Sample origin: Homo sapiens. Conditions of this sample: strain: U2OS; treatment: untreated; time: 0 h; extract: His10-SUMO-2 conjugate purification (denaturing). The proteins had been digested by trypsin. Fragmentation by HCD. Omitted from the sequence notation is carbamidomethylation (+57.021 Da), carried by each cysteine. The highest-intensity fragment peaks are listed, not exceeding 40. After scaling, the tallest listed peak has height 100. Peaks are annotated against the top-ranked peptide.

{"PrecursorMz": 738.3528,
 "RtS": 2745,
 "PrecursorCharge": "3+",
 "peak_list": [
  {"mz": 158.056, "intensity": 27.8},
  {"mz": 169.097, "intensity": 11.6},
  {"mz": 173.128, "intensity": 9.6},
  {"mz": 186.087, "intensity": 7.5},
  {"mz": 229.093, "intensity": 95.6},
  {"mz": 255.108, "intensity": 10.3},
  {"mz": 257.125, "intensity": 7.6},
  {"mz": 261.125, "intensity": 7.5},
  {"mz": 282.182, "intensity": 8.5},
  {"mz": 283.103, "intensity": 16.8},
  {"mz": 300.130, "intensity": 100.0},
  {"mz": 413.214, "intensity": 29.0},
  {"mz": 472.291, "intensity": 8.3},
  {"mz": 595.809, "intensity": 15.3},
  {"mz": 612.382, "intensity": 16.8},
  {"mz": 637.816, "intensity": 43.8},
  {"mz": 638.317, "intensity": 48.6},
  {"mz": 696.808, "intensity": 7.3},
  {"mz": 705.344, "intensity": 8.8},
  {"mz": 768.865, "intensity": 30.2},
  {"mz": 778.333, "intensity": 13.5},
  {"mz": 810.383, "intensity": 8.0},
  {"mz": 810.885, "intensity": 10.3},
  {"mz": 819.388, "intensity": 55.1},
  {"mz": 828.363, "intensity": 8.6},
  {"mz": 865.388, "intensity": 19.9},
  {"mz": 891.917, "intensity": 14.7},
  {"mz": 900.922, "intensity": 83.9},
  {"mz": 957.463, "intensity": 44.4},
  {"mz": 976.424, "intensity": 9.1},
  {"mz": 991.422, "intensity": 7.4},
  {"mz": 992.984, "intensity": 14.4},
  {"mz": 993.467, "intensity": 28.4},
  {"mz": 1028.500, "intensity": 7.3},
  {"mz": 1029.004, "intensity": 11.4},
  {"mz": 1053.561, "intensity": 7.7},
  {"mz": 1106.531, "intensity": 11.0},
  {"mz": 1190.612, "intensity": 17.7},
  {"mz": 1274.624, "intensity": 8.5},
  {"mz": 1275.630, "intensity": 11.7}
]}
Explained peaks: 1053.561 is y8, 1190.612 is y9, 595.809 is y9++, 768.865 is y13++, 819.388 is y14++, 900.922 is y15++, 957.463 is y16++, 992.984 is y17++, 1028.500 is y18++, 158.056 is b1, 229.093 is b2, 300.130 is b3, 413.214 is b4, 810.383 is y14-H2O++, 891.917 is y15-H2O++, 283.103 is b3-NH3, 810.885 is y14-H2O++ isotope, 1029.004 is y18++ isotope
Putative peptide: (+43.01)-NAALYTGSSDHTIRCYNVK (good)
Modifications: carbamylation on the N-terminus
Molecular formula: C93H145N29O32S
Precursor error: +1.6 ppm
Source protein: Zinc finger protein 106 (ZNF106, Q9H2Y7)
Taxon: Homo sapiens
Neutral mass: 2212.037 Da
Residues the ladder does not order: G7-D10, T12-K19